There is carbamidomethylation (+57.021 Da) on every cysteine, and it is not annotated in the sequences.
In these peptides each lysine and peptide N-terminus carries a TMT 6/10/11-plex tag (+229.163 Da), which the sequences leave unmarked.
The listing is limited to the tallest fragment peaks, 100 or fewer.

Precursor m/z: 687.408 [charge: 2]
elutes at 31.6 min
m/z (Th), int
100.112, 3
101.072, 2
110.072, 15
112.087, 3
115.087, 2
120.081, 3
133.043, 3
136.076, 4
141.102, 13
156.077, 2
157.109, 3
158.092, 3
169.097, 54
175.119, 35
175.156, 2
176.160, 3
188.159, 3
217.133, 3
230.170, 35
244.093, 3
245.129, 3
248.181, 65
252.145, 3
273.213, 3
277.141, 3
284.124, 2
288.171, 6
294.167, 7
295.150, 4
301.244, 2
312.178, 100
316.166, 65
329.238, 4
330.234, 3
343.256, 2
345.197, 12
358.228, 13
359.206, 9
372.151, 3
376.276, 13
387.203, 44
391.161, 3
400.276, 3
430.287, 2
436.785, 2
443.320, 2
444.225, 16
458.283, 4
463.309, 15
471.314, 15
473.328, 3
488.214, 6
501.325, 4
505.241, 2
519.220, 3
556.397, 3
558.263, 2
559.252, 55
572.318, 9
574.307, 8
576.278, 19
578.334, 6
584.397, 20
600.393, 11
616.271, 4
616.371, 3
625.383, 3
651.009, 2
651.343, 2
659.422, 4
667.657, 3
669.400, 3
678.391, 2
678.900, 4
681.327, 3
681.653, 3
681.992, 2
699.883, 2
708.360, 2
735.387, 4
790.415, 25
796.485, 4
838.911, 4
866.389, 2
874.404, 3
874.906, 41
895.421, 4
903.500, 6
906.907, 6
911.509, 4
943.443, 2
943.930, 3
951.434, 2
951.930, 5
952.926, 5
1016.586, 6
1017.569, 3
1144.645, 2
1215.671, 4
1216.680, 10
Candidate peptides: {"QLLPDDSK": "almost certain, 99%"}
Mods: only the fixed ones
Formula: C55[13C]8H106N12[15N]2O19
Monoisotopic mass: 1372.7968 Da
Share of listed intensity explained: 23%
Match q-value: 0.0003
Protein's organism: Rattus norvegicus
Neutral mass: 1372.801 Da
Residues the ladder does not order: P4-D5
Annotated peaks:
387.203	y5-17^2
230.170	intact tag
790.415	y5
584.397	b3
463.309	y2
471.314	b2
376.276	y1
358.228	b1
578.334	y3
903.500	y6
1016.586	y7
911.509	b6
678.900	p-17^2
796.485	b5
330.234	a1
556.397	a3
101.072	imm Q
443.320	a2

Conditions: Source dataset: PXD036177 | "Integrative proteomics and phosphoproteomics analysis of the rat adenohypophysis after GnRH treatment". Taxon: Rattus norvegicus. The digest was prepared with trypsin. Mass spectrometer: Q Exactive HF. Fragmentation method: HCD.